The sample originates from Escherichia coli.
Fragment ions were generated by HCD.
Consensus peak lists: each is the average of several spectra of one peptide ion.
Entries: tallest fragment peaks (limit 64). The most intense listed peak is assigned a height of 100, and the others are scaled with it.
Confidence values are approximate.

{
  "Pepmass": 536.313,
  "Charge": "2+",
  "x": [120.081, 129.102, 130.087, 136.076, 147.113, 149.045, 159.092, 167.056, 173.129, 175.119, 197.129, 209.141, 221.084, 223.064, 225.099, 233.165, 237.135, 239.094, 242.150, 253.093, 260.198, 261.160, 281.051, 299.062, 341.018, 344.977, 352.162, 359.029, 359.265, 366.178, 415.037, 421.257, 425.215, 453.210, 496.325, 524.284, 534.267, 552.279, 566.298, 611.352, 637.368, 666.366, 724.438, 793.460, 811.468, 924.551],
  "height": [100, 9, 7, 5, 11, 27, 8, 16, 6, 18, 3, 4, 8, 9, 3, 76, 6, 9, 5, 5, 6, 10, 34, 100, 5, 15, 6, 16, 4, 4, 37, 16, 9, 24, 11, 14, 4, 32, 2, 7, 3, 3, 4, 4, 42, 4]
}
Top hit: FISLDHVLK 99%
Modified residues: none
Intensity explained: 44%
Residues the ladder does not order: none
Annotated peaks: y1 at 147.113; y2 at 260.198; y3 at 359.265; y4 at 496.325; y5 at 611.352; y6 at 724.438; y7 at 811.468; y8 at 924.551; b2 at 261.160; y1-18 at 129.102; y1-17 at 130.087; y7-18 at 793.460; a2 at 233.165; int. DHV at 352.162; int. LDH at 366.178; int. SLDH at 453.210; immonium F at 120.081